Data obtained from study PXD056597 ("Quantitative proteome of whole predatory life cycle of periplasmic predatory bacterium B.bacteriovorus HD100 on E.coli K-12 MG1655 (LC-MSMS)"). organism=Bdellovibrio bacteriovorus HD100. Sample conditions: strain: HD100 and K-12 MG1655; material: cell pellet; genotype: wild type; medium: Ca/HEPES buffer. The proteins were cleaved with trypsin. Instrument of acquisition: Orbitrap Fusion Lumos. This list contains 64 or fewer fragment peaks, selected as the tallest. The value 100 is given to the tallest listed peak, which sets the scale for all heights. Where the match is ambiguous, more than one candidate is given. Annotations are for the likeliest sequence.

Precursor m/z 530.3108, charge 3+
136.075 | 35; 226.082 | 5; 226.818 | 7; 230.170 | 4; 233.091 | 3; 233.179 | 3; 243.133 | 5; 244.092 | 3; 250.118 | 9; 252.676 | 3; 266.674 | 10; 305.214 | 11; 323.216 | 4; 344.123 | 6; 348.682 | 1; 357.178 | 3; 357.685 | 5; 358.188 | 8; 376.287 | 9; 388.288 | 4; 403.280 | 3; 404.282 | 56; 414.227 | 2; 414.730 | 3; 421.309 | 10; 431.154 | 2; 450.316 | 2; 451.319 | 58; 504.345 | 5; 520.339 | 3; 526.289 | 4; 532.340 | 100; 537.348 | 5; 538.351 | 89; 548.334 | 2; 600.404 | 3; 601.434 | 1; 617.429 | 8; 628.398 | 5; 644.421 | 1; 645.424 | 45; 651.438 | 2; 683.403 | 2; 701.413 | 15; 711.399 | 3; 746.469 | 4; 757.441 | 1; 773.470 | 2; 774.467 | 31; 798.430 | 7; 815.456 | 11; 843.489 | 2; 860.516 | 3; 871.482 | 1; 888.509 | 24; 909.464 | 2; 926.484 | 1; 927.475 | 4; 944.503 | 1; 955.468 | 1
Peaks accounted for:
mz,ion
451.319,y1 +K[TMTpro]
538.351,y2 +S
701.413,y3 +Y
815.456,y4 +N
944.503,y5 +E
404.282,b1 +[TMTpro]-V
532.340,b2 +Q
645.424,b3 +L
774.467,b4 +E
888.509,b5 +N
520.339,y2-H2O
683.403,y3-H2O
798.430,y4-NH3
926.484,y5-H2O
927.475,y5-NH3
628.398,b3-NH3
757.441,b4-NH3
871.482,b5-NH3
376.287,a1
504.345,a2
617.429,a3
746.469,a4
860.516,a5
226.082,internal EN-H2O
243.133,internal LE
244.092,internal EN
357.178,internal LEN
136.075,immonium Y
305.214,whole tag
Proposed peptide: [TMTpro]-VQLENYSK[TMTpro]
Confidence in the match: 99%
Not ruled out: none
Mods: a TMTpro tag on the N-terminus and a TMTpro tag on K8
Molecular formula: C59[13C]14H119N13[15N]4O21
Precursor mass error: -0.7 ppm
Share of listed intensity explained: 83%
Bond coverage: 7 of 7
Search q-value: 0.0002
Protein match: histidine kinase (B9G79_07180, A0A1Z3N7E7)
Organism: Bdellovibrio bacteriovorus
Neutral mass: 1587.911 Da